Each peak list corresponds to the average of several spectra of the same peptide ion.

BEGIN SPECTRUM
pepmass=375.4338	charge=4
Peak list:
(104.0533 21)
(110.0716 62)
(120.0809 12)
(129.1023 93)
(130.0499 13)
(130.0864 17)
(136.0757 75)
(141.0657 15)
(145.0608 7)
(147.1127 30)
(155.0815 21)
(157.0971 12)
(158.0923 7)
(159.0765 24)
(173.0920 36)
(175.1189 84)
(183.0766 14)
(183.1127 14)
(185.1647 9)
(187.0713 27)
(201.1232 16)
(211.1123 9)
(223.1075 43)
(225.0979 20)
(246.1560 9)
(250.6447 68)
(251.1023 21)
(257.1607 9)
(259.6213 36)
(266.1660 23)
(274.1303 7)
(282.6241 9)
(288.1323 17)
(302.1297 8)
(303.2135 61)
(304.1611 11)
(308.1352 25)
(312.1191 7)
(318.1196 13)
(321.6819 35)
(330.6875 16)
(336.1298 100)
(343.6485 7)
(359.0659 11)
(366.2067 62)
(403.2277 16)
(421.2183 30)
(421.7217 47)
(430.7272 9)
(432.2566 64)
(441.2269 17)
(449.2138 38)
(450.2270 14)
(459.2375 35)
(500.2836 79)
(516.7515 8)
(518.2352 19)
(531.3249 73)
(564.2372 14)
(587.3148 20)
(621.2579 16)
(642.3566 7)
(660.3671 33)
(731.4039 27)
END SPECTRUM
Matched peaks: b3-H2O (336.1298), y1 (175.1189), y4 (531.3249), y3 (432.2566), Imm-H (110.0716), y6(2+) (366.2067), y2 (303.2135), y7-H2O(2+) (421.7217), b4-H2O (449.2138), y8(2+) (459.2375), y5-H2O(2+) (321.6819), y5 (660.3671), y6 (731.4039), internal-GE (187.0713), internal-GE-CO (159.0765), y4(2+) (266.1660), internal-SH (225.0979), b6-H2O (621.2579), y5(2+) (330.6875), b5-H2O (564.2372), y7(2+) (430.7272), b5-H2O(2+) (282.6241), y4-H2O(2+) (257.1607), y9(2+) (516.7515), y1-NH3 (158.0923), y5-H2O (642.3566)
Best hit: ESHLN(+0.98)GEAEVEKR (prob. 0.99)
Elemental formula: C61H99N19O25
Theoretical neutral mass: 1497.7060 Da
Bond coverage: 9 of 12
Residues whose order the peaks leave open: E1-L4

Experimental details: organism=Escherichia coli. Fragmentation method: HCD.